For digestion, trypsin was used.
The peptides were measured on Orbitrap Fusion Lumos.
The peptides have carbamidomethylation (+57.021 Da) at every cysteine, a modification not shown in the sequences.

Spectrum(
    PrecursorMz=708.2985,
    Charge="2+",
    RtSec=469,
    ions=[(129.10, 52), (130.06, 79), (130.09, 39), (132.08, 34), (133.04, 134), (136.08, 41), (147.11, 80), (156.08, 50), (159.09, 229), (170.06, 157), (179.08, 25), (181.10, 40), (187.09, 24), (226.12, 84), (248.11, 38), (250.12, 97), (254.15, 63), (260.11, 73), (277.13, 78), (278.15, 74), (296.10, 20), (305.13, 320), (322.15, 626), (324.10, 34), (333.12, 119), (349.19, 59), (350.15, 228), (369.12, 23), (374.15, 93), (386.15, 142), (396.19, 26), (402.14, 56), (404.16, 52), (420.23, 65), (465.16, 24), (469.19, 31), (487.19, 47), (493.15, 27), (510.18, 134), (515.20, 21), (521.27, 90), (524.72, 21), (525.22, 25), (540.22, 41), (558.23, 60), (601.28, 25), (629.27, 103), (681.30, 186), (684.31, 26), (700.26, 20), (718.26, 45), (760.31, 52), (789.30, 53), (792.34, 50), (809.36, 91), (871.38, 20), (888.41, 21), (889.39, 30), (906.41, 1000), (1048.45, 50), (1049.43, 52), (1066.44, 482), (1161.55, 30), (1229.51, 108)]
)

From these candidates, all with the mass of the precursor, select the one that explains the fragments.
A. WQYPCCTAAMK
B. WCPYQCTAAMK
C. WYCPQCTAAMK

C, namely WYCPQCTAAMK. The b and y ion matches total 7 for A, 8 for B and 12 for C.

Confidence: confident, 99%
Ions assigned: 129.10 y1-H2O, 130.09 y1-NH3, 133.04 immonium C(cam), 136.08 immonium Y, 147.11 y1, 159.09 immonium W, 226.12 internal PQ, 278.15 y2, 296.10 internal YC-CO, 322.15 a2, 324.10 internal YC, 333.12 internal CTA, 349.19 y3, 350.15 b2, 386.15 internal CPQ, 404.16 internal CTAA, 420.23 y4, 487.19 internal PQCT, 510.18 b3, 521.27 y5, 524.72 y9-H2O^2, 525.22 y9-NH3^2, 558.23 internal PQCTA, 629.27 internal PQCTAA, 681.30 y6, 718.26 b5-NH3, 809.36 y7, 888.41 y8-H2O, 889.39 y8-NH3, 906.41 y8, 1066.44 y9, 1229.51 y10